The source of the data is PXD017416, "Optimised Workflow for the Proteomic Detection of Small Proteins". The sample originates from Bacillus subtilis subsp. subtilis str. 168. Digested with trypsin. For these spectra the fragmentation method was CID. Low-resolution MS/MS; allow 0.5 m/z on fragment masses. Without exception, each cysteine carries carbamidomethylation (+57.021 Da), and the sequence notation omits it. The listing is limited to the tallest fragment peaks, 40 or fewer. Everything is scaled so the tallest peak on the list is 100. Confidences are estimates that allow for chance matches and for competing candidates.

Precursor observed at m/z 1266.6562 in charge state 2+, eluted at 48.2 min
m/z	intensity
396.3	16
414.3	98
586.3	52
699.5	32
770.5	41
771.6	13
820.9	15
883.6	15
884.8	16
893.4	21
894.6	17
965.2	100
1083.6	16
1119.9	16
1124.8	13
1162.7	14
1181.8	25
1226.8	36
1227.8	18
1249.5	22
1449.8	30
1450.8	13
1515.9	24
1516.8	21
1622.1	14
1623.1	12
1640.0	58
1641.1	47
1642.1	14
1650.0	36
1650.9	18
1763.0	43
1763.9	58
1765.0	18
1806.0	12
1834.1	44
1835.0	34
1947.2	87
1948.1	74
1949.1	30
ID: VANFGDSSDLRTGETVIAIGDPLGK (fairly confident)
Modified residues: none; Theoretical neutral mass: 2531.2867 Da; Precursor mass error: +4.4 ppm; Matched intensity: 82%; Bond coverage: 11 of 24; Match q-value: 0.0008; Taxon: Bacillus subtilis; Neutral mass: 2531.298 Da
Ions assigned:
965.2  y19++
414.3  y4
1947.2  b19
1948.1  b19 isotope
1640.0  y16
1763.9  b17 isotope
586.3  y6
1641.1  y16 isotope
1834.1  b18
1763.0  b17
770.5  y8
1650.0  b16
1835.0  b18 isotope
699.5  y7
1449.8  b14
1181.8  y23++
893.4  b9
1650.9  b16 isotope
396.3  y4-H2O
1083.6  y11
820.9  y16++
883.6  y9
1162.7  b11
1622.1  y16-H2O
1124.8  y22++
1450.8  b14 isotope
771.6  y8 isotope
1806.0  a18
1623.1  y16-H2O isotope